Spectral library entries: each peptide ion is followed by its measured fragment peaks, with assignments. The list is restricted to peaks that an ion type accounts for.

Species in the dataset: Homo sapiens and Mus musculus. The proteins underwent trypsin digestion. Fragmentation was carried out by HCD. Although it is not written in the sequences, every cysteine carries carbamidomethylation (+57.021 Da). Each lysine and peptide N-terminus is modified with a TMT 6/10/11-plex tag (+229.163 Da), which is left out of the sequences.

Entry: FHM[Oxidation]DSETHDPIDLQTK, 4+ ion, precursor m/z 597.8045
110.07 36 Imm-H
185.09 6 internal DP-CO
213.09 6 internal DP
230.17 55 whole tag
253.09 16 internal HD
257.65 11 b(2)++
294.19 11 y(3)-H2O++
326.17 30 internal DPI
354.14 10 internal THD
376.27 82 y(1)
377.24 13 b(1)
388.68 10 b(4)++
449.19 27 b(9)+++
477.32 100 y(2)
486.30 11 a(2)
496.72 8 b(6)++
514.30 27 b(2)
538.24 11 b(7)-H2O++
547.24 8 b(7)++
557.58 10 b(12)+++
587.37 8 y(3)-H2O
588.35 28 y(3)-NH3
605.38 29 y(3)
615.77 9 b(8)++
664.28 8 b(9)-H2O++
673.29 66 b(9)++
712.36 8 b(4)-CH4SO
718.46 7 y(4)
776.36 6 b(4)
816.46 7 y(5)-NH3
833.49 11 y(5)
835.87 28 b(12)++
928.43 7 b(6)-CH4SO
992.42 6 b(6)
1029.48 7 b(7)-CH4SO
1093.47 11 b(7)
Conf.: firm, 99%

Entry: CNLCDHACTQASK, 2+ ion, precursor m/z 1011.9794
230.17 100 whole tag
362.21 25 a(1)
376.27 25 y(1)
390.20 20 b(1)
504.24 50 b(2)
534.34 39 y(3)
589.33 24 a(3)
892.38 98 b(5)
923.47 27 y(6)
1029.45 23 b(6)
1131.58 31 y(8)
Conf.: firm, 99%

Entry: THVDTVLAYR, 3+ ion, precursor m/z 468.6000
110.07 100 Imm-H
136.08 19 Imm-Y
158.09 15 y(1)-NH3
175.12 52 y(1)
199.07 5 internal DT-H2O
209.14 15 internal HV-CO
217.08 6 internal DT
230.17 66 whole tag
234.64 24 b(2)++
237.13 10 internal HV
298.14 12 internal VDT-H2O
303.22 6 a(1)
316.15 7 internal VDT
321.16 19 y(2)-NH3
331.22 31 b(1)
338.18 10 y(2)
341.69 73 b(4)++
383.21 25 b(5)-H2O++
409.22 27 y(3)
440.28 25 a(2)
450.27 11 b(2)-H2O
522.30 57 y(4)
621.37 18 y(5)
682.37 12 b(4)
722.42 28 y(6)
783.42 8 b(5)
837.45 28 y(7)
Conf.: firm, 99%

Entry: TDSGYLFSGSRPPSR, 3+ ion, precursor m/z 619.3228
112.09 7 Imm-R-NH3
120.08 34 Imm-F
136.08 35 Imm-Y
175.12 46 y(1)
230.17 100 whole tag
331.22 6 b(1)
359.20 8 y(3)
439.23 10 y(4)-NH3
446.25 28 b(2)
456.26 50 y(4)
590.30 44 b(4)
705.86 23 y(13)++
725.37 23 a(5)
739.38 14 y(7)-NH3
753.36 61 b(5)
826.42 37 y(8)-NH3
841.42 11 b(14)++
866.44 31 b(6)
973.48 16 y(9)-NH3
Conf.: firm, 99%

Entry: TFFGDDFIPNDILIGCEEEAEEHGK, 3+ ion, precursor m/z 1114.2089
120.08 12 Imm-F
212.10 14 internal PN
230.17 33 whole tag
327.13 100 internal PND
331.22 9 b(1)
376.28 17 y(1)
433.30 43 y(2)
440.21 28 internal IPND
478.29 11 b(2)
553.30 10 internal PNDIL
570.36 35 y(3)
625.35 9 b(3)
682.38 4 b(4)
699.40 22 y(4)
752.33 4 y(11)++
752.83 5 y(11)++ isotope
797.40 17 b(5)
828.44 12 y(5)
899.48 16 y(6)
912.43 70 b(6)
1028.51 10 y(7)
1031.50 11 a(7)
1059.50 76 b(7)
1144.58 14 a(8)
1157.56 7 y(8)
1172.58 80 b(8)
1286.61 6 y(9)
1446.64 5 y(10)
1498.70 11 b(11)
1503.65 24 y(11)
1616.74 11 y(12)
1729.81 5 y(13)
Conf.: firm, 99%